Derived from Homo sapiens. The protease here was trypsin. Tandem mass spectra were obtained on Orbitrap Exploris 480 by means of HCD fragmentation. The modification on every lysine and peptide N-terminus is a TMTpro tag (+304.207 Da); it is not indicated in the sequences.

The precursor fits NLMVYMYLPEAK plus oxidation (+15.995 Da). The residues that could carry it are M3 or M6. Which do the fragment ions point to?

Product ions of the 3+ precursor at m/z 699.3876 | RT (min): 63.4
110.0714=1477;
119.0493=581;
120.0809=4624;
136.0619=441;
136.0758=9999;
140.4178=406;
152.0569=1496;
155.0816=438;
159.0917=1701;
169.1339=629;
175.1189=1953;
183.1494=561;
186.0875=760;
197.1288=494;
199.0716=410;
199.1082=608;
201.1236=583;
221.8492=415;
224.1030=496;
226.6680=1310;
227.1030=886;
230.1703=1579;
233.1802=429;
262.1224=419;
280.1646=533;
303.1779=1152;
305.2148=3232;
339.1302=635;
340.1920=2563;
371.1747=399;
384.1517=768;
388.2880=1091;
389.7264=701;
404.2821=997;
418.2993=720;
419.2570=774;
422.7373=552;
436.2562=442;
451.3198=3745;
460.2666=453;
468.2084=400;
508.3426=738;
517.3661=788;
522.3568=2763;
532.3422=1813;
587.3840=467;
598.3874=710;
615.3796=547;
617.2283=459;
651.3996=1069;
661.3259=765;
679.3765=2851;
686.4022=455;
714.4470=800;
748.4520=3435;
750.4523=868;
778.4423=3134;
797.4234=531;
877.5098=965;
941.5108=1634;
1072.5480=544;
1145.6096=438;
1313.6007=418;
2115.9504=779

The answer is M3, corresponding to NLM(ox)VYMYLPEAK. Agreement with b3 at 679.3765, b4 at 778.4423 and b5 at 941.5108 is found for M3 but not for M6.

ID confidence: very strong, 99%
Annotated peaks: immonium Y (136.0758), y1 (451.3198), y4 (748.4520), cleaved tag (305.2148), b4 (778.4423), b3 (679.3765), y2 (522.3568), b2 (532.3422), b5 (941.5108), y3 (651.3996), b5-CH4SO (877.5098), int(PE) (227.1030), a4 (750.4523), b4-CH4SO (714.4470), b1 (419.2570), int(PE-CO) (199.1082), b3-CH4SO (615.3796), b6 (1072.5480)